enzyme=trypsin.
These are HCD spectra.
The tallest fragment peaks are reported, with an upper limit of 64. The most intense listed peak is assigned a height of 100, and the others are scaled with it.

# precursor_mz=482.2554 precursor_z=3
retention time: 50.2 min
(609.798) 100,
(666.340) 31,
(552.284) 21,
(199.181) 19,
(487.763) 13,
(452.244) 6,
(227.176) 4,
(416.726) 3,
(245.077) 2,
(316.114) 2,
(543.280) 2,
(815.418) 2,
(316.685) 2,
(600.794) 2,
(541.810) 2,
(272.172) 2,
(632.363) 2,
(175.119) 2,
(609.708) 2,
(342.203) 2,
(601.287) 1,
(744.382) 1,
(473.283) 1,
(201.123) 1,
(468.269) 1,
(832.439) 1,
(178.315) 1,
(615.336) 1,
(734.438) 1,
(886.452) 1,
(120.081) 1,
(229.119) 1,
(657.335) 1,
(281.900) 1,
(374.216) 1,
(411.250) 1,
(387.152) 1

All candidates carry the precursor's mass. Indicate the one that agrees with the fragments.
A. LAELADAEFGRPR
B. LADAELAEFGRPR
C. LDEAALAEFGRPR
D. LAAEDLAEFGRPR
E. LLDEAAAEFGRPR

The answer is E, LLDEAAAEFGRPR.

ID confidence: 99%
Matched peaks:
175.119,y(1)
272.172,y(2)
632.363,y(5)
316.685,y(5)^2+
832.439,y(7)
416.726,y(7)^2+
452.244,y(8)^2+
487.763,y(9)^2+
552.284,y(10)^2+
609.798,y(11)^2+
666.340,y(12)^2+
227.176,b(2)
342.203,b(3)
411.250,y(3)-17
468.269,y(4)-17
615.336,y(5)-17
744.382,y(6)-17
815.418,y(7)-17
886.452,y(8)-17
543.280,y(10)-18^2+
600.794,y(11)-18^2+
601.287,y(11)-17^2+
657.335,y(12)-18^2+
199.181,a(2)
201.123,int(LD-28)
229.119,int(LD)
245.077,int(DE)
316.114,int(DEA)
387.152,int(DEAA)
120.081,Imm-F